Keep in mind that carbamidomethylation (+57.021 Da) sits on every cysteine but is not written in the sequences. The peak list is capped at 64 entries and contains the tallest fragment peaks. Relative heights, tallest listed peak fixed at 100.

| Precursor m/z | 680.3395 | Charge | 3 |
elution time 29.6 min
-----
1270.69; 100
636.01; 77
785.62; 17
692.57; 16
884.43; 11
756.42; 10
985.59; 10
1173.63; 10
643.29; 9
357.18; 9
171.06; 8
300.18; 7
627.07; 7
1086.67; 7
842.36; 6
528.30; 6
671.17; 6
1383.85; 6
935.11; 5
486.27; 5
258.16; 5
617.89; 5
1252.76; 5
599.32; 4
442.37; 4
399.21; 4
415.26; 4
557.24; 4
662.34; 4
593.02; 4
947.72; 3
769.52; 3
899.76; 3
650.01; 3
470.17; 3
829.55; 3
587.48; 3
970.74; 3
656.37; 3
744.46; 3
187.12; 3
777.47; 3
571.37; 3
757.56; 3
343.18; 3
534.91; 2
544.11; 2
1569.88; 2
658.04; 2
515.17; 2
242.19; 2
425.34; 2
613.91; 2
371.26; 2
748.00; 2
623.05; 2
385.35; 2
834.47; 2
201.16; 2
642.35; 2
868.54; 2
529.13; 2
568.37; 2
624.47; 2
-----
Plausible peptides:
#1 VAADIGEIPSTTQIDEHSR	0.99
Modifications: none
Precursor mass error: -0.0 ppm
Backbone bonds with an ion: 15 of 18
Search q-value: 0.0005
Precursor neutral mass: 2037.997 Da
Matched peaks: 399.21 = y_3; 528.30 = y_4; 643.29 = y_5; 756.42 = y_6; 884.43 = y_7; 985.59 = y_8; 1086.67 = y_9; 1173.63 = y_10; 587.48 = y_10++; 1270.69 = y_11; 636.01 = y_11++; 1383.85 = y_12; 692.57 = y_12++; 1569.88 = y_14; 785.62 = y_14++; 935.11 = y_17++; 970.74 = y_18++; 171.06 = b_2; 242.19 = b_3; 357.18 = b_4; 470.17 = b_5; 656.37 = b_7; 769.52 = b_8; 642.35 = b_13++; 534.91 = y_9-H2O++; 529.13 = y_4 M+1; 757.56 = y_6 M+1

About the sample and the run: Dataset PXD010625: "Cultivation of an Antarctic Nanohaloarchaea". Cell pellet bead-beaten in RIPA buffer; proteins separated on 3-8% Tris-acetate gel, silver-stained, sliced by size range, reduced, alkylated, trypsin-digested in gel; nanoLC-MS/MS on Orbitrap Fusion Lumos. Experimental condition: run type: fraction series; organism: Candidatus Nanohaloarchaeum antarcticus with Halorubrum lacusprofundi (enrichment co-culture); material: cells (whole cell protein extract); extract: SDS-PAGE gel slice, in-gel trypsin digest; fraction: gel slice 175-315 kDa. Digestion was done with trypsin. Spectrometer: Orbitrap Fusion Lumos. Fragment m/z values are accurate only to about 0.5.